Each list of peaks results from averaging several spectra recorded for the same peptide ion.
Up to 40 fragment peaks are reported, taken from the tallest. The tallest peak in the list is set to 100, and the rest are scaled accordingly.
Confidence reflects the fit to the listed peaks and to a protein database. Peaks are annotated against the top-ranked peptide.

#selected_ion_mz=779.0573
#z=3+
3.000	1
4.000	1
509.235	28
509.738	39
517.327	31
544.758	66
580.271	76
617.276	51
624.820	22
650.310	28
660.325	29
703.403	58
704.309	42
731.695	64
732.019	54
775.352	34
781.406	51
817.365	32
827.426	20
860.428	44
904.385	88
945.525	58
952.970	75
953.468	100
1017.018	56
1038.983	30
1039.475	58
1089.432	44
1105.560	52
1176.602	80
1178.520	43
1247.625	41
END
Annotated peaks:
517.33 → y4+
703.40 → y5+
945.53 → y7+
1105.56 → y8+
1176.60 → y9+
1247.63 → y10+
952.97 → y16++
1017.02 → y17++
731.70 → y18+++
617.28 → b5+
704.31 → b6+
775.35 → b7+
904.39 → b8+
509.24 → b9++
544.76 → b10++
580.27 → b11++
732.02 → y18+++ 13C
953.47 → y16++ 13C
Putative peptide: AAC[+57.0215]KWSAELAAAC[+57.0215]EIWKEIK
Assignment confidence: secure
Chemical formula: C104H163N27O30S2 | From protein: Ribulose bisphosphate carboxylase large chain (rbcL, P00874) | Residues: 447-466 | Organism: Zea mays | Residues the ladder does not order: E14-I15, K17-K20

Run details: Species: Zea mays. Spectra were acquired by CID fragmentation.